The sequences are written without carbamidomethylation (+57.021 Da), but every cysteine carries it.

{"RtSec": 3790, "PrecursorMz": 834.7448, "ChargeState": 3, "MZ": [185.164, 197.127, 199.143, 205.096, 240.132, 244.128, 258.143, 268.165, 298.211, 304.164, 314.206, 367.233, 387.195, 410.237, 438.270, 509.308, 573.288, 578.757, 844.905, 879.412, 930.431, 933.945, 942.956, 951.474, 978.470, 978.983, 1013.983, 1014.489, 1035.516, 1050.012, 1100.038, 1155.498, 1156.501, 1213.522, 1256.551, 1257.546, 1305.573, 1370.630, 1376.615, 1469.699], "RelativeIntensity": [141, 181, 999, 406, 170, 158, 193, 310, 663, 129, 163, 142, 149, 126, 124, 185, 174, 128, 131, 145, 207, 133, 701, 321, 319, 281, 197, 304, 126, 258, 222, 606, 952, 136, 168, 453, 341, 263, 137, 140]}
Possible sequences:
1. FGVTAAAPVAVAAAPAAGGGAAAAPAEEK + a calcium ion in place of two protons (+37.947 Da) (site open) 0.40
Precursor neutral mass: 2501.213 Da
Peak identities: 205.096 -> b2 | 240.132 -> int AAP | 244.128 -> int TAA | 258.143 -> y2-H2O | 268.165 -> int APV | 304.164 -> b3 | 367.233 -> int PVAV | 438.270 -> int PVAVA | 509.308 -> int PVAVAA | 844.905 -> y20(2+) | 933.945 -> y22-H2O(2+) | 942.956 -> y22(2+) | 978.470 -> y23(2+) | 1013.983 -> y24(2+) | 1014.489 -> y24(2+) isotope | 1100.038 -> y26(2+) | 1305.573 -> y15 | 1376.615 -> y16

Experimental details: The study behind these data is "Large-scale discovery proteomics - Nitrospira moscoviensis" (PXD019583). Species sampled: Nitrospira moscoviensis. Sample details: run type: fraction series; strain: M-1; genome: NZ_CP011801.1; material: cells; medium: NOB mineral salts medium with nitrite; setting: membrane bioreactor, steady state; extract: soluble protein fraction, high pH reversed-phase fractionated; fraction: high pH fraction 5. Enzymatic digestion was performed using trypsin. The measurements were made on Q Exactive.